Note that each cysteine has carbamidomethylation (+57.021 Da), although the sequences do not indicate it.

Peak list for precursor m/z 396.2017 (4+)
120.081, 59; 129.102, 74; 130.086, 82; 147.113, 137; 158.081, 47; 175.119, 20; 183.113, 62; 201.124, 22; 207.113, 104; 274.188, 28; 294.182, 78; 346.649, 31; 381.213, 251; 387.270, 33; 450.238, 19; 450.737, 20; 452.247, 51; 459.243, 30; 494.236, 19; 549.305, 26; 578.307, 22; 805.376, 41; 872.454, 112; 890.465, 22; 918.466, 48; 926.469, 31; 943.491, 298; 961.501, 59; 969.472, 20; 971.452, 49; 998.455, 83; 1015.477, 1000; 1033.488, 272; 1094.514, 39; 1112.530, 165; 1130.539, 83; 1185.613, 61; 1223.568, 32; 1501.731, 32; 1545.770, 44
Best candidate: EVIQPTIVDPASFK with a calcium ion in place of two protons (+37.947 Da) (unlocalised) (prob. 90%)
Peak identities: 147.113 -> y1 | 294.182 -> y2 | 381.213 -> y3 | 452.247 -> y4 | 549.305 -> y5 | 1015.477 -> y9 | 1112.530 -> y10 | 1033.488 -> b9 | 1130.539 -> b10 | 129.102 -> y1-H2O | 130.086 -> y1-NH3 | 998.455 -> y9-NH3 | 1094.514 -> y10-H2O | 1223.568 -> y11-NH3 | 201.124 -> a2 | 120.081 -> immonium F

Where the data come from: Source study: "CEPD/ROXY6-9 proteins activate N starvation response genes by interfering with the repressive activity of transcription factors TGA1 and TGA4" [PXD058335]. The biological material was derived from Arabidopsis thaliana. The sample: strain: Col-0; material: root; treatment: biotin 150 µM, 1 h; extract: streptavidin pull-down of biotinylated proteins. Protein digestion was performed with trypsin. Analysis was carried out on Q Exactive HF. Fragments with a clear isotope pattern were recalculated as singly charged ions.